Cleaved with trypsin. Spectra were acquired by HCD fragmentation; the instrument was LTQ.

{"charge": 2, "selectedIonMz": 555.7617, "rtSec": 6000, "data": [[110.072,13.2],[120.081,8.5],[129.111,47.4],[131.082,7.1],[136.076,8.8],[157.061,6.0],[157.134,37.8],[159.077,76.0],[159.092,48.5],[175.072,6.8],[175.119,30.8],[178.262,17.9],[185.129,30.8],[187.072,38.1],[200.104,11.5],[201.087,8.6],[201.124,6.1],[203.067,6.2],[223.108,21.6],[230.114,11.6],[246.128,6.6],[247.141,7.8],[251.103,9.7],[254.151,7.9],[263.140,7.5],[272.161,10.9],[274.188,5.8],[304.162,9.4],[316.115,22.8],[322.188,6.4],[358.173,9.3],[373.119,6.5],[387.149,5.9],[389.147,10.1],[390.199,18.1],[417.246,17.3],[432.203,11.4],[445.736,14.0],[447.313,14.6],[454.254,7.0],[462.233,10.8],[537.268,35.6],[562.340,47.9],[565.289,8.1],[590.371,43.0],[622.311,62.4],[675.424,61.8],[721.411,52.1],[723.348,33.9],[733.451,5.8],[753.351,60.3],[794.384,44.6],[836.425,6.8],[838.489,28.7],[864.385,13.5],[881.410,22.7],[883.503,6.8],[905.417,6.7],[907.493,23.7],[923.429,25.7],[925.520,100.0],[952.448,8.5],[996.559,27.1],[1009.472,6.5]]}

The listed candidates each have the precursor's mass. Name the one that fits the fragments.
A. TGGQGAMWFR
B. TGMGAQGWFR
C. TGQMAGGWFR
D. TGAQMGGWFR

Pick D, TGAQMGGWFR. The b and y ions that match come to 5 for A, 6 for B, 7 for C and 11 for D.

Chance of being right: 99%
Peaks accounted for: 175.119 (y1), 322.188 (y2), 565.289 (y4), 622.311 (y5), 753.351 (y6), 881.410 (y7), 952.448 (y8), 1009.472 (y9), 159.077 (b2), 230.114 (b3), 358.173 (b4), 864.385 (y7-NH3), 131.082 (a2), 120.081 (imm. F), 159.092 (imm. W)